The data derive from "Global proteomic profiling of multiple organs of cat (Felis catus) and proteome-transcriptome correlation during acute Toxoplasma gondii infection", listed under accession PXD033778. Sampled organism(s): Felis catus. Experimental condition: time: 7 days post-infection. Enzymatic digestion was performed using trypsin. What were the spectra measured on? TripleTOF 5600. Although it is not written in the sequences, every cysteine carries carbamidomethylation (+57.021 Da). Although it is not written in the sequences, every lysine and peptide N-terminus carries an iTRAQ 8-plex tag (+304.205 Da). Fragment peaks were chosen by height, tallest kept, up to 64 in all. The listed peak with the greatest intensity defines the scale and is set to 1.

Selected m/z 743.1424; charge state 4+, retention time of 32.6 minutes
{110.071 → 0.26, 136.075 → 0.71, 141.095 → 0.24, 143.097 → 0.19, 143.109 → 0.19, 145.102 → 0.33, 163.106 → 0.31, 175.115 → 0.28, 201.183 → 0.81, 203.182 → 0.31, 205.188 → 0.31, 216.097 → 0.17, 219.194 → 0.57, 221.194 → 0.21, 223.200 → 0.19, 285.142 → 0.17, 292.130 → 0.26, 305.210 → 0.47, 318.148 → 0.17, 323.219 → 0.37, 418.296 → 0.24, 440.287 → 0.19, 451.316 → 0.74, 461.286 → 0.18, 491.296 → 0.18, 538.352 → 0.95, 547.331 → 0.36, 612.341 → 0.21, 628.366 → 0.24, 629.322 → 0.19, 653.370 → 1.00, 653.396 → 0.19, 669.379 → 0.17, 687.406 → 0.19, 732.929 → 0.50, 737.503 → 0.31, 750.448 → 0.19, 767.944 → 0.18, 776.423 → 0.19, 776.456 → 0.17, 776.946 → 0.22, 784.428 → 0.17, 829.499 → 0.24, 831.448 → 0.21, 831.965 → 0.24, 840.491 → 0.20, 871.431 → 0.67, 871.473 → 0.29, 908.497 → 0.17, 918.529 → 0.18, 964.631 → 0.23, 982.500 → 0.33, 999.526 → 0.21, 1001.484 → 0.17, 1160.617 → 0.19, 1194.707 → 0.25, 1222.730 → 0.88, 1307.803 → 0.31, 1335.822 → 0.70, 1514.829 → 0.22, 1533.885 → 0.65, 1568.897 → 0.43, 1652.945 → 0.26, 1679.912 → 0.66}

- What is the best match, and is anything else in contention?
  KINEELESQYQQSMDSK (0.99)

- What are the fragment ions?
  y1 +K = 451.316 | y2 +S = 538.352 | y3 +D = 653.370 | y4 +M = 784.428 | y6 +QS = 999.526 | b1 +K = 737.503 | b3 +IN = 964.631 | b5 +EE = 1222.730 | b6 +L = 1335.822 | b7²⁺ +E = 732.929 | b8²⁺ +S = 776.456 | b9 +Q = 1679.912 | b9²⁺ = 840.491 | y6-NH3 = 982.500 | b8-H2O = 1533.885 | b8-NH3²⁺ = 767.944 | b9-NH3²⁺ = 831.965 | int. SQ = 216.097 | int. QY = 292.130 | imm. Y = 136.075

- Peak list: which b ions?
  b1, b3, b5, b6, b7, b8 and b9.

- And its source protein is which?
  Small acidic protein (C11orf58, A0ABI7XL62), residues 75 to 91.

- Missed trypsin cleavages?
  1, C-terminal to K1.

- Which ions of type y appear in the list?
  y1, y2, y3, y4 and y6.